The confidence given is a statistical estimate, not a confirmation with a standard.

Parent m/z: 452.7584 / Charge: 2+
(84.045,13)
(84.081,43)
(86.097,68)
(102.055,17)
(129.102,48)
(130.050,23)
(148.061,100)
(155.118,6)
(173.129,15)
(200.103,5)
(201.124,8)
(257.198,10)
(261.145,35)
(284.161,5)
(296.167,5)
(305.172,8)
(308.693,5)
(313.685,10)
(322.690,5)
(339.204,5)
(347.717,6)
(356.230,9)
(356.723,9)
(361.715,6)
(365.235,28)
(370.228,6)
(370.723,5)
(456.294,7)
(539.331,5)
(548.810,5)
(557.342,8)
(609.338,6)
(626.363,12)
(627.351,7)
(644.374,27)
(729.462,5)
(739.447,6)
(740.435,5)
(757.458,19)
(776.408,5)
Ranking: {"KKAQTSLE": "firm"}
Elemental formula: C38H69N11O14
Bond coverage: 5 of 7
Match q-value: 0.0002
Protein's organism: Homo sapiens
Observed mass: 903.502 Da
Stretches of unproven order: A3-Q4
Matched peaks: y(1) = 148.06; y(2) = 261.15; b(2) = 257.20; b(4) = 456.29; b(5) = 557.34; b(6) = 644.37; b(6)²⁺ = 322.69; b(7) = 757.46; y(1)-H2O = 130.05; b(5)-H2O = 539.33; b(6)-H2O = 626.36; b(6)-NH3 = 627.35; b(6)-H2O²⁺ = 313.69; b(7)-H2O = 739.45; b(7)-NH3 = 740.44; b(7)-H2O²⁺ = 370.23; b(7)-NH3²⁺ = 370.72; a(7) = 729.46; internal SL-CO = 173.13; internal AQ = 200.10; internal SL = 201.12; imm(E-H2O) = 84.05; imm(K-NH3) = 84.08; imm(L/I) = 86.10; imm(E) = 102.06

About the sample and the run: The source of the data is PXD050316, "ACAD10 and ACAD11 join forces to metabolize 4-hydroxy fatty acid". Origin (species): Homo sapiens. Sample details: material: cell lysate affinity pull-down; extract: anti-HA pull-down. The enzyme used for digestion was Glu-C. Which instrument and fragmentation? Orbitrap Fusion Lumos and HCD.